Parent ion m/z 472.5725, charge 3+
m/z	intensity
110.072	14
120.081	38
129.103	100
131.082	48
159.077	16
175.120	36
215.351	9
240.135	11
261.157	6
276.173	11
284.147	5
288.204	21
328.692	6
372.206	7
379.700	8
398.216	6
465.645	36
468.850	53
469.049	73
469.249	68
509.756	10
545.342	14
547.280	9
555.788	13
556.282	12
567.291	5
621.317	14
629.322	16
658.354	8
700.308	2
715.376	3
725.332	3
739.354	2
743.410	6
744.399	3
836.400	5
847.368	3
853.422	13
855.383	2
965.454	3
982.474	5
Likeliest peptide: SAFKEPSRDHNK
Estimated probability: 99%
Molecular formula: C60H94N20O20; Precursor error: +0.2 ppm; Explained intensity: 42%; Bonds covered: 6 of 11; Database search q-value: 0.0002; From protein: Protein AF-9 (Mllt3, A2AM29); Protein's organism: Mus musculus
Assigned peaks:
129.103: y1-H2O+
131.082: y2++
120.081: Imm-F
159.077: b2+
629.322: y10++
110.072: Imm-H
853.422: y7+
555.788: y9++
509.756: b9++
547.280: y9-NH3++
261.157: y2+
398.216: y3+
982.474: y8+
836.400: y7-NH3+
965.454: y8-NH3+
739.354: y6-NH3+

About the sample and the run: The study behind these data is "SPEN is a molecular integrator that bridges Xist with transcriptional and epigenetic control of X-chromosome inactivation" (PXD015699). The sample under study is from Mus musculus. Recorded for this sample: material: nuclear extract; extract: GFP-trap immunoprecipitate. The digestion used trypsin. Note that the data were acquired on Q Exactive HF-X with HCD fragmentation.